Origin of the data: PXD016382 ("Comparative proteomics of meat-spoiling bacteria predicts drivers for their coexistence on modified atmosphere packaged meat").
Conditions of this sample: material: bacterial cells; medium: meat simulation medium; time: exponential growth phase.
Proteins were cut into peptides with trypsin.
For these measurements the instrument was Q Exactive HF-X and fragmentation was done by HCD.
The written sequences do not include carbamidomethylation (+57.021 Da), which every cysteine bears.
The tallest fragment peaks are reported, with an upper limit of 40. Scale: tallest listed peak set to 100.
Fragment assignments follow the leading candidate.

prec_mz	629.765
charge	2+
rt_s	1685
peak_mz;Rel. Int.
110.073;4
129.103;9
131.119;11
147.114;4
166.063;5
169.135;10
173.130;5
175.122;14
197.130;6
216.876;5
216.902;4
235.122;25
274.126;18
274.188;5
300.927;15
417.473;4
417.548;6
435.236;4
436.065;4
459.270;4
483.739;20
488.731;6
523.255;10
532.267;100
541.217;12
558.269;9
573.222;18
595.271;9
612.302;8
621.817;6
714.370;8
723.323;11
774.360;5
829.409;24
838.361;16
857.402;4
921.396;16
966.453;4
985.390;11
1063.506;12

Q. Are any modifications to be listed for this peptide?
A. Yes, specifically oxidation on M3 and oxidation on M7.

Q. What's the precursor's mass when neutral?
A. It is 1257.515 Da, since (m/z − 1.00728) × 2 gives that value.

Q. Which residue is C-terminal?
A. R (arginine).

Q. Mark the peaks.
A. 573.22 (y8++); 274.13 (b2); 921.40 (y7-CH4SO); 838.36 (y6); 175.12 (y1); 541.22 (y8-CH4SO++); 723.32 (y5); 985.39 (y7); 595.27 (y4); 774.36 (y6-CH4SO); 435.24 (y3)

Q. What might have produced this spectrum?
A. ICM[+15.9949]DQCM[+15.9949]IR
ID confidence: secure, 99%

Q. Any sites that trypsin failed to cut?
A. None.